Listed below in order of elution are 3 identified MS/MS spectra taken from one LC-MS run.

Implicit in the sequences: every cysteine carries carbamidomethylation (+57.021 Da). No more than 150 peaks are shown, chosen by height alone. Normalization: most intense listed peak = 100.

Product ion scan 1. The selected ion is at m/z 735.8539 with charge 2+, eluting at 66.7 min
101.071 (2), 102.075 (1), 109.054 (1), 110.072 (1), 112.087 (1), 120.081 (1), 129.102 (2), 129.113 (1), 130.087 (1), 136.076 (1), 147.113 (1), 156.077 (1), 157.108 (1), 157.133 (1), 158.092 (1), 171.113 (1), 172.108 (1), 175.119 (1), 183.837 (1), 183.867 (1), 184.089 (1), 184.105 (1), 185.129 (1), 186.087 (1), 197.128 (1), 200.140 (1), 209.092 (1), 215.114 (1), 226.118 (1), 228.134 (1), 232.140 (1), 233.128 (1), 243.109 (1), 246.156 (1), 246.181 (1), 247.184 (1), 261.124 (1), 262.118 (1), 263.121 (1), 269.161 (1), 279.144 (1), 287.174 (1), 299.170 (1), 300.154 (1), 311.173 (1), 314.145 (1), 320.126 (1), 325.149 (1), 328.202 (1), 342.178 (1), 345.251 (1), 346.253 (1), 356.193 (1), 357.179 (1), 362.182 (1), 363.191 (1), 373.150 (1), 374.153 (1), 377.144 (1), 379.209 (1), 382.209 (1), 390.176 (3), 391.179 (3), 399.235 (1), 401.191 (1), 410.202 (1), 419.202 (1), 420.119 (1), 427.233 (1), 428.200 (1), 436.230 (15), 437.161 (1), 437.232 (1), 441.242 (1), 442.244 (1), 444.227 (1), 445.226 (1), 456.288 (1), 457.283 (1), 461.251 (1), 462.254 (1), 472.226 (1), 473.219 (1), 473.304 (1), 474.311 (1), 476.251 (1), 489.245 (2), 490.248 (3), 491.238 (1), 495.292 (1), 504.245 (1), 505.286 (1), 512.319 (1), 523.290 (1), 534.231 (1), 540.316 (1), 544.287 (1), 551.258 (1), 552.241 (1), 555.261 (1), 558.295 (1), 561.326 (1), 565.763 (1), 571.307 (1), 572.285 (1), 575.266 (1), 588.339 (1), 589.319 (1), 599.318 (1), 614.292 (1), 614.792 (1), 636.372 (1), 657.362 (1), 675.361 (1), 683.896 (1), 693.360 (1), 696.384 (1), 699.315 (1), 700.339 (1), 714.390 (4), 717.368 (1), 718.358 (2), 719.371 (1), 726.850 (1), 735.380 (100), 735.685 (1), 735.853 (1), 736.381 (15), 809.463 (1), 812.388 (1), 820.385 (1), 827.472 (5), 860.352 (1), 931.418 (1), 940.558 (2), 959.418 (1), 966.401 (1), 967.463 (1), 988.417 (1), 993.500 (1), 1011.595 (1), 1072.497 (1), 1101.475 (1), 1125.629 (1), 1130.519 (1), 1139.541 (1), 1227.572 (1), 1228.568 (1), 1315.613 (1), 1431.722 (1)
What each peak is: 156.077 y(1); 269.161 y(2); 505.286 y(4); 820.385 y(7); 967.463 y(8); 1130.519 y(9); 565.763 y(9)^2; 1227.572 y(10); 614.292 y(10)^2; 504.245 b(4); 552.241 b(9)^2; 226.118 b(2)-H2O; 476.251 a(4); 726.850 p-H2O^2; 735.853 p^2; 110.072 immonium H; 120.081 immonium F; 136.076 immonium Y; 614.792 y(10)^2 isotope; 1228.568 y(10) isotope
Proposed peptides:
- DKPYFDAEHVIH (85%)

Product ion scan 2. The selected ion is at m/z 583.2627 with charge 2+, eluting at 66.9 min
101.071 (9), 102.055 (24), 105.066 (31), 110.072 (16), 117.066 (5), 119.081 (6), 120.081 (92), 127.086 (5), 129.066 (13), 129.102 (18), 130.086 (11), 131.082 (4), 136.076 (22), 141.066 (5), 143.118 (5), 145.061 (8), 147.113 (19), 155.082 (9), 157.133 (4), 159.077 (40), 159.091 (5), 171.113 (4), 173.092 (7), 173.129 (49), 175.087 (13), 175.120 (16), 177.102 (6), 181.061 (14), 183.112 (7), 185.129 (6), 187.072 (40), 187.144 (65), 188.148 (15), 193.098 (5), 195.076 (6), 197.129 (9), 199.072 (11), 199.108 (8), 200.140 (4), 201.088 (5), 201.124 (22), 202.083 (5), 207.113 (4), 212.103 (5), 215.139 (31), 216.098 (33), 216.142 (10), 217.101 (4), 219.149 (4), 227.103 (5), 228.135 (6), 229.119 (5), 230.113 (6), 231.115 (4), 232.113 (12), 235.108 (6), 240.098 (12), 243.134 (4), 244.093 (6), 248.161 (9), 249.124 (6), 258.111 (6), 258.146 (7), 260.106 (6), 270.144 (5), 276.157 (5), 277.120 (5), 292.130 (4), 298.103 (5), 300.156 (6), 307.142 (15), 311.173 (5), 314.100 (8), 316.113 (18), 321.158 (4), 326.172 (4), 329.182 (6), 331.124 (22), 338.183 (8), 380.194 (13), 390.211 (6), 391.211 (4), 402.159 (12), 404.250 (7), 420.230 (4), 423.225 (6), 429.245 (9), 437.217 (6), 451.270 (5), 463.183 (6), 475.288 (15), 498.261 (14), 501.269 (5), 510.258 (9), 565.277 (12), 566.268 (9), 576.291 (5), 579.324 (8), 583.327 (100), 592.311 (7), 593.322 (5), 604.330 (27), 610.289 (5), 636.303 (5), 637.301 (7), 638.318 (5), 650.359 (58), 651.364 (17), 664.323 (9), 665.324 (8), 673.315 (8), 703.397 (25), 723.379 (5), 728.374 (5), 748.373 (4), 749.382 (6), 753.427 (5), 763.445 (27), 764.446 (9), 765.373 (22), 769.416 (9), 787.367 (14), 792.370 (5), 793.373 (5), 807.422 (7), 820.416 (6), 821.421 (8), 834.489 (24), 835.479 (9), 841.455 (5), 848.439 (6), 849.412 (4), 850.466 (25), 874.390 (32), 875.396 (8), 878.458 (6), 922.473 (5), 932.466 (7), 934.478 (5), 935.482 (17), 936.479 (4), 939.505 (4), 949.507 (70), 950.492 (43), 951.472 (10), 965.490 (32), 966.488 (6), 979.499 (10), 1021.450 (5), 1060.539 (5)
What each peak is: 147.113 y(1); 276.157 y(2); 423.225 y(3); 510.258 y(4); 673.315 y(5); 787.367 y(6); 874.390 y(7); 1021.450 y(8); 145.061 b(2); 292.130 b(3); 129.102 y(1)-H2O; 130.086 y(1)-NH3; 258.146 y(2)-H2O; 117.066 a(2); 102.055 immonium E; 120.081 immonium F; 136.076 immonium Y; 875.396 y(7) isotope
Proposed peptides:
- SGFSNYSFEK (95%)

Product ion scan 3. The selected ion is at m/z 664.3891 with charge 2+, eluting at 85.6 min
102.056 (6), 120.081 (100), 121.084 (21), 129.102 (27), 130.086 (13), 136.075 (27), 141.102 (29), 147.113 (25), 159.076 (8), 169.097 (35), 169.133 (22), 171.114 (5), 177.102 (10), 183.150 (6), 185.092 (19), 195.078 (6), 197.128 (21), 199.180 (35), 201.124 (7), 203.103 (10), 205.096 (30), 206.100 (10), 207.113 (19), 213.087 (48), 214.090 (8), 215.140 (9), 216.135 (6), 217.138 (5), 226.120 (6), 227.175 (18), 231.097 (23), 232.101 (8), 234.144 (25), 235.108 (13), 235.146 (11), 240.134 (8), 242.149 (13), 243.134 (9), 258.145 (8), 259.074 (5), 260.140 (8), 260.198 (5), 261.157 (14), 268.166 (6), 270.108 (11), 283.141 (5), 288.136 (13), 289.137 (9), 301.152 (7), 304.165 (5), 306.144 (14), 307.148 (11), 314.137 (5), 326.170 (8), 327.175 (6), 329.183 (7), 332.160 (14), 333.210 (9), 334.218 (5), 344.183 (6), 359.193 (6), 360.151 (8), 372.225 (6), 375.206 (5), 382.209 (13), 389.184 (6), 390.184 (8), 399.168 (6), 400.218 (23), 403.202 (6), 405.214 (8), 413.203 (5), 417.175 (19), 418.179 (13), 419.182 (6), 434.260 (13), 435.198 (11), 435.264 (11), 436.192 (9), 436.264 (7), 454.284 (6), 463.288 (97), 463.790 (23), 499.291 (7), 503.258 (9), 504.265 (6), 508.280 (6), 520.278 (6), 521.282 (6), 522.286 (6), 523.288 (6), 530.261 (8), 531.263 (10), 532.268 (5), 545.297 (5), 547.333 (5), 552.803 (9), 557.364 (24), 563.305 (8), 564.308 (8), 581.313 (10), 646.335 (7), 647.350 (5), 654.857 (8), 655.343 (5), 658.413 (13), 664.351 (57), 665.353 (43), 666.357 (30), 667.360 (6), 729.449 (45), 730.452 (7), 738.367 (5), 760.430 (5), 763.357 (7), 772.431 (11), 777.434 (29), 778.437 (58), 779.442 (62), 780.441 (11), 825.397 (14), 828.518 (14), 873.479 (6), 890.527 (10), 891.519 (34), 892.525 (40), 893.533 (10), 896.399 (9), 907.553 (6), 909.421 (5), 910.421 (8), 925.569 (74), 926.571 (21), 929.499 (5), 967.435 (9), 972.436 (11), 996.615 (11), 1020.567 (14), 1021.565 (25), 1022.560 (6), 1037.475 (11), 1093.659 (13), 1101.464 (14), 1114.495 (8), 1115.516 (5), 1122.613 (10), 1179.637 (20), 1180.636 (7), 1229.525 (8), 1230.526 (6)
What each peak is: 147.113 y(1); 260.198 y(2); 557.364 y(5); 658.413 y(6); 729.449 y(7); 828.518 y(8); 925.569 y(9); 463.288 y(9)^2; 996.615 y(10); 1093.659 y(11); 547.333 y(11)^2; 235.108 b(2); 332.160 b(3); 129.102 y(1)-H2O; 130.086 y(1)-NH3; 907.553 y(9)-H2O; 454.284 y(9)-H2O^2; 581.313 b(6)-H2O; 207.113 a(2); 304.165 a(3); 240.134 int(APA); 268.166 int(APV); 136.075 immonium Y; 463.790 y(9)^2 isotope; 730.452 y(7) isotope; 926.571 y(9) isotope
Proposed peptides:
- YAPAPVATPSLLK (99%)

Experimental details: Protease for the digest: trypsin. Fragmentation | HCD.